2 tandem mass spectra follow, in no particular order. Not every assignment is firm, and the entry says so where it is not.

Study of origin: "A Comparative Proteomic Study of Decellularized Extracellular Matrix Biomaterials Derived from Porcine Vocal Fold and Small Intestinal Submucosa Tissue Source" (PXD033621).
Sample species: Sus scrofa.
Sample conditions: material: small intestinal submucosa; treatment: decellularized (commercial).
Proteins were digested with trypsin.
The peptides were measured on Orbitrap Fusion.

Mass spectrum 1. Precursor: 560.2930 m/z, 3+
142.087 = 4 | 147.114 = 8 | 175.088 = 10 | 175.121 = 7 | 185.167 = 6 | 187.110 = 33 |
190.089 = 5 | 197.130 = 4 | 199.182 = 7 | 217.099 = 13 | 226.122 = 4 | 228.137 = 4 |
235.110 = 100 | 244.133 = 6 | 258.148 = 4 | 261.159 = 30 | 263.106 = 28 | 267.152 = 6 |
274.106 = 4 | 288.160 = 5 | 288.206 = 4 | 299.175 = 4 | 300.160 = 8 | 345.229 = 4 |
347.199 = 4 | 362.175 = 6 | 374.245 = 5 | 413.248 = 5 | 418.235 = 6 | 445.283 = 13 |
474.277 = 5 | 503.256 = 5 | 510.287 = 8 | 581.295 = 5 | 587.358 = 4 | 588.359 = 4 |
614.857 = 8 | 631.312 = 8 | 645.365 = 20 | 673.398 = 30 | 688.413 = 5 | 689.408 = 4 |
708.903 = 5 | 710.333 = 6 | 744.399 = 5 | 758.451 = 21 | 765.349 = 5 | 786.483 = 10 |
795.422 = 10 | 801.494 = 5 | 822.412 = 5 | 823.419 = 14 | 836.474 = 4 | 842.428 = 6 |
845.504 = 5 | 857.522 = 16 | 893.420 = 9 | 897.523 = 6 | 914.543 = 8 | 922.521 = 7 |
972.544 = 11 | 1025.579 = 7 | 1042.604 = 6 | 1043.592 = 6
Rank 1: DFSTK[Carboxymethyl]QQIIDAINK
How sure: likely
Interpreted peaks: 147.11 = y1, 228.14 = int. IN, 235.11 = a2, 244.13 = y2-NH3, 261.16 = y2, 263.11 = b2, 288.16 = int. TK[Carboxymethyl], 299.18 = int. AIN, 300.16 = int. IDA, 374.25 = y3, 413.25 = int. IIDA, 445.28 = y4, 503.26 = int. STK[Carboxymethyl]Q, 614.86 = y10²⁺, 673.40 = y6, 708.90 = y12²⁺, 765.35 = b6, 786.48 = y7, 893.42 = b7, 897.52 = y8-NH3, 914.54 = y8, 1025.58 = y9-NH3, 1042.60 = y9

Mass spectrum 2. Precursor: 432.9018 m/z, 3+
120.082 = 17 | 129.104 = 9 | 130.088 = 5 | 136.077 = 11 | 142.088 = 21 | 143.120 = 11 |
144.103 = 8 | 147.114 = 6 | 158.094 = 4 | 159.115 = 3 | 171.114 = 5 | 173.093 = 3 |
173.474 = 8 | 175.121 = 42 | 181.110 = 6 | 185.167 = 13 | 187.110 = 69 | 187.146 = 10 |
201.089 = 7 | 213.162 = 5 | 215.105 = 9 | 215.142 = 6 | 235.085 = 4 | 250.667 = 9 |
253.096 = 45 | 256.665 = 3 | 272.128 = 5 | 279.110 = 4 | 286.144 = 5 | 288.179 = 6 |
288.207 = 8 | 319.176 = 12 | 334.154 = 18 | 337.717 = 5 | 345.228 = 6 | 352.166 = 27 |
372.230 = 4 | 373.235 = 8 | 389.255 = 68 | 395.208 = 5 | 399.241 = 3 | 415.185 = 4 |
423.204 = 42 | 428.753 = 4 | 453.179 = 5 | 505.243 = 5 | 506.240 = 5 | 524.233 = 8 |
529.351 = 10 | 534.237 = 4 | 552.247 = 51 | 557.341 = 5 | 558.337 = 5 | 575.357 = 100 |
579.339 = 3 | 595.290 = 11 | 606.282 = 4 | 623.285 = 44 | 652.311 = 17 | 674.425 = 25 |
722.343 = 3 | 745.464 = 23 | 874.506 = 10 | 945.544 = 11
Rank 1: HDVAEAVK[Carboxymethyl]TLR
How sure: likely
Interpreted peaks: 143.12 = int. VA-CO, 158.09 = y1-NH3, 171.11 = int. VA, 173.09 = int. AE-CO, 175.12 = y1, 187.11 = int. DV-CO, 187.15 = int. TL-CO, 201.09 = int. AE, 215.11 = int. DV, 215.14 = int. TL, 235.09 = b2-H2O, 253.10 = b2, 272.13 = int. AEA, 286.14 = int. DVA, 288.18 = y4²⁺, 288.21 = y2, 334.15 = b3-H2O, 337.72 = y5²⁺, 352.17 = b3, 372.23 = y3-NH3, 373.24 = y6²⁺, 389.26 = y3, 395.21 = a4, 415.19 = int. DVAE, 423.20 = b4, 428.75 = y7-H2O²⁺, 534.24 = b5-H2O, 552.25 = b5, 557.34 = y4-H2O, 575.36 = y4, 595.29 = a6, 623.29 = b6, 674.43 = y5, 745.46 = y6, 874.51 = y7, 945.54 = y8